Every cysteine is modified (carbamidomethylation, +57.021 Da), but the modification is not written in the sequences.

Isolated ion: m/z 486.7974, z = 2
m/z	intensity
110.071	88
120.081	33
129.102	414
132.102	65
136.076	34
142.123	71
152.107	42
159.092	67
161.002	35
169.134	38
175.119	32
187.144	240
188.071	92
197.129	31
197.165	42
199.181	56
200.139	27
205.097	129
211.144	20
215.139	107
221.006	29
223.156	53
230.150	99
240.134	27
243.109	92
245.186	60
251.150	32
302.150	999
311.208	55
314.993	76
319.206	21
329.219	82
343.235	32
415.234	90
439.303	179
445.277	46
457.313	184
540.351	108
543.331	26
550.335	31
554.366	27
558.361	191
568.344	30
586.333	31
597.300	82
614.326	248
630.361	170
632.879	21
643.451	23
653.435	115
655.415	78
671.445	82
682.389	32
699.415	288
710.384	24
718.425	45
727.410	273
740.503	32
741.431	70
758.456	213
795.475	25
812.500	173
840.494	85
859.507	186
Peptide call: LTKSKLPW
Conf.: 0.99
Modified residues: none
Theoretical neutral mass: 971.5804 Da
Intensity explained: 52%
Cleavages seen: 7 of 7
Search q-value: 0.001
Neutral mass: 971.580 Da
Fragment annotation: y2 at 302.150, a2 at 187.144, y6 at 758.456, b5 at 558.361, y7 at 859.507, KSKL internal at 457.313, y5 at 630.361, y1 at 205.097, b6-H2O at 653.435, b5-H2O at 540.351, b2 at 215.139, TK internal at 230.150, y3 at 415.234, SKL internal at 329.219, b6 at 671.445, y6-NH3 at 741.431, imm W at 159.092, SKL-H2O internal at 311.208, TKSK internal at 445.277, b3 at 343.235, b2-H2O at 197.129, y4 at 543.331, a6 at 643.451, LP internal at 211.144

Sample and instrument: organism=Caenorhabditis elegans. Sample details: strain: syp-4::ha(ie29); gfp::cosa-1(meIs8); genotype: HA-tagged SYP-4, GFP-tagged COSA-1; material: meiotic nuclei from germline; time: young adult (48 hours after L1); medium: peptone-enriched nematode growth medium with E. coli OP50; treatment: bait: anti-HA antibody (SYP-4::HA); extract: anti-HA immunoprecipitation, in-gel digestion. Digestion was done with chymotrypsin.